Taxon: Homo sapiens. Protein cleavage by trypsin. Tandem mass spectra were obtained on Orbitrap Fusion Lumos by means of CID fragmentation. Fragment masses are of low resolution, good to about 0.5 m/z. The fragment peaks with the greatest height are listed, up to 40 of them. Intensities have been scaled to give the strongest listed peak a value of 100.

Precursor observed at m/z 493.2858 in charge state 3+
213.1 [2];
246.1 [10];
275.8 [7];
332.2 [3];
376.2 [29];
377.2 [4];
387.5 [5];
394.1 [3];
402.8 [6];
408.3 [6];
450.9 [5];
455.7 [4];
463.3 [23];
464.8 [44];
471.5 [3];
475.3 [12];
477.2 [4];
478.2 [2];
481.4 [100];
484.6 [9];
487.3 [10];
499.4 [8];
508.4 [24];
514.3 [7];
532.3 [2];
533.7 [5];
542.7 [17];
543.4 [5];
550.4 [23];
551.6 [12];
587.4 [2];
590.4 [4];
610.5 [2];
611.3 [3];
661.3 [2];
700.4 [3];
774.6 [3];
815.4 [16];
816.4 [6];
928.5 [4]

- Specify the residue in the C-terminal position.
  Lysine, symbol K.

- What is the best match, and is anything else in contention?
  {"RTELSIDISSK[TMT6plex]": "very high, 99%"}

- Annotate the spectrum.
  m/z 376.2: y(1)
m/z 463.3: y(2)
m/z 550.4: y(3)
m/z 275.8: y(3)^2+
m/z 332.2: y(4)^2+
m/z 661.3: y(10)^2+
m/z 587.4: b(5)
m/z 700.4: b(6)
m/z 815.4: b(7)
m/z 408.3: b(7)^2+
m/z 928.5: b(8)
m/z 464.8: b(8)^2+
m/z 508.4: b(9)^2+
m/z 551.6: b(10)^2+
m/z 532.3: y(3)-H2O
m/z 455.7: b(8)-H2O^2+
m/z 499.4: b(9)-H2O^2+
m/z 542.7: b(10)-H2O^2+
m/z 487.3: precursor-H2O^3+
m/z 377.2: y(1) M+1
m/z 816.4: b(7) M+1